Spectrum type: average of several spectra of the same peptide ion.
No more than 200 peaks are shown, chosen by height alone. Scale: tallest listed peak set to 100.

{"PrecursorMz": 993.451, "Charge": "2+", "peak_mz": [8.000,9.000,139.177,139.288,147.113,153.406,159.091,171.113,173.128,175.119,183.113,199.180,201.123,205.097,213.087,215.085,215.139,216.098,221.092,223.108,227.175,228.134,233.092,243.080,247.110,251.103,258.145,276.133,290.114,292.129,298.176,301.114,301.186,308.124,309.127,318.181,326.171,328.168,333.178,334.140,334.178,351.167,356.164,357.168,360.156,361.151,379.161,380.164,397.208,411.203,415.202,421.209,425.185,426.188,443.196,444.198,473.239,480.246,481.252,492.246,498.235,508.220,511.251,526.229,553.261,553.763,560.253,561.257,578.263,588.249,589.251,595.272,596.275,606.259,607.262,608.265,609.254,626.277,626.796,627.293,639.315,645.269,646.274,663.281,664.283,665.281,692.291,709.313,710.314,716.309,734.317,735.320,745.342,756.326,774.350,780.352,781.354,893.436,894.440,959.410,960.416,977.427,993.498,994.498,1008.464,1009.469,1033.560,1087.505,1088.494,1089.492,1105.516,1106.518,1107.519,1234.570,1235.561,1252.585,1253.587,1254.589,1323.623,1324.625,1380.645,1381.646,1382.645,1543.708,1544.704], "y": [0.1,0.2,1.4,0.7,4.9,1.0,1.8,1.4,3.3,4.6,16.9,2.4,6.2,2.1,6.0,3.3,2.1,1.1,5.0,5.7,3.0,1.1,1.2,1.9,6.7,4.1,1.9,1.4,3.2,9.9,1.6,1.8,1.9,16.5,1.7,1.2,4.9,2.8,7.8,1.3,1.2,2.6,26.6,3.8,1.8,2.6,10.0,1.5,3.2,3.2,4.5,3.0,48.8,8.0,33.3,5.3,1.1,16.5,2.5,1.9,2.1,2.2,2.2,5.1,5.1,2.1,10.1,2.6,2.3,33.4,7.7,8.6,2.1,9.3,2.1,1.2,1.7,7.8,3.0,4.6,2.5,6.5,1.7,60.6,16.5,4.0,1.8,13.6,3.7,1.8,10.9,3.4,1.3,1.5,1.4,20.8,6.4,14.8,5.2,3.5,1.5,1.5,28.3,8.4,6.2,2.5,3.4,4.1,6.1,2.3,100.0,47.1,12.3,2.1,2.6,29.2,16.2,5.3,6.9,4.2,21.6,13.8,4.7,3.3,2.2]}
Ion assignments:
| m/z | ion |
|---|---|
| 147.11 | y(1)+ +K |
| 333.18 | y(3)+ +GE |
| 480.25 | y(4)+ +F |
| 595.27 | y(5)+ +D |
| 709.31 | y(6)+ +N |
| 780.35 | y(7)+ +A |
| 893.44 | y(8)+ +I |
| 1008.46 | y(9)+ +D |
| 1105.52 | y(10)+ +P |
| 553.26 | y(10)++ |
| 1252.59 | y(11)+ +F |
| 626.80 | y(11)++ |
| 1323.62 | y(12)+ +A |
| 1380.65 | y(13)+ +G |
| 1543.71 | y(14)+ +Y |
| 243.08 | b(2)+ +C[Pyro-carbamidomethyl]V |
| 356.16 | b(3)+ +L |
| 443.20 | b(4)+ +S |
| 606.26 | b(5)+ +Y |
| 663.28 | b(6)+ +G |
| 734.32 | b(7)+ +A |
| 258.15 | y(2)-H2O+ |
| 692.29 | y(6)-NH3+ |
| 1087.51 | y(10)-H2O+ |
| 1088.49 | y(10)-NH3+ |
| 1234.57 | y(11)-H2O+ |
| 1235.56 | y(11)-NH3+ |
| 425.19 | b(4)-H2O+ |
| 588.25 | b(5)-H2O+ |
| 645.27 | b(6)-H2O+ |
| 716.31 | b(7)-H2O+ |
| 215.09 | a(2)+ |
| 328.17 | a(3)+ |
| 415.20 | a(4)+ |
| 578.26 | a(5)+ |
| 173.13 | internal LS-CO |
| 183.11 | internal LS-H2O |
| 201.12 | internal LS |
| 205.10 | internal FG |
| 213.09 | internal PD |
| 221.09 | internal YG |
| 223.11 | internal SY-CO |
| 233.09 | internal SY-H2O |
| 251.10 | internal SY |
| 276.13 | internal GAF |
| 290.11 | internal SYG-H2O |
| 292.13 | internal YGA |
| 301.11 | internal AND |
| 308.12 | internal SYG |
| 326.17 | internal PDI |
| 334.14 | internal FGE |
| 360.16 | internal FPD |
| 379.16 | internal SYGA |
| 397.21 | internal PDIA |
| 421.21 | internal LSYG |
| 473.24 | internal FPDI |
| 511.25 | internal PDIAN |
| 626.28 | internal PDIAND |
| 309.13 | internal SYG 13C |
| 334.18 | y(3)+ 13C |
| 357.17 | b(3)+ 13C |
| 380.16 | internal SYGA 13C |
| 426.19 | b(4)-H2O+ 13C |
| 444.20 | b(4)+ 13C |
| 481.25 | y(4)+ 13C |
| 553.76 | y(10)++ 13C |
| 589.25 | b(5)-H2O+ 13C |
| 596.28 | y(5)+ 13C |
| 607.26 | b(5)+ 13C |
| 608.27 | b(5)+ 13C2 |
| 627.29 | y(11)++ 13C |
| 646.27 | b(6)-H2O+ 13C |
| 664.28 | b(6)+ 13C |
| 665.28 | b(6)+ 13C2 |
| 710.31 | y(6)+ 13C |
| 735.32 | b(7)+ 13C |
| 781.35 | y(7)+ 13C |
| 894.44 | y(8)+ 13C |
| 1009.47 | y(9)+ 13C |
| 1089.49 | y(10)-NH3+ 13C |
| 1106.52 | y(10)+ 13C |
| 1107.52 | y(10)+ 13C2 |
| 1253.59 | y(11)+ 13C |
| 1254.59 | y(11)+ 13C2 |
| 1324.63 | y(12)+ 13C |
| 1381.65 | y(13)+ 13C |
| 1382.65 | y(13)+ 13C2 |
| 1544.70 | y(14)+ 13C |
Proposed sequence: C[Pyro-carbamidomethyl]VLSYGAFPDIANDFGEK
ID confidence: near certain, 99%
PTMs: cyclised carbamidomethylation on C1; Calculated mass: 1984.8877 Da; Matched intensity: 88%; Cleavages seen: 15 of 17; Protein: Hydrogenase-1 large chain (hyaB, P0ACD8); Location: 300-317; Residues the ladder does not order: C1-V2, G16-E17

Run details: Sample organism: Escherichia coli. For these spectra the fragmentation method was HCD.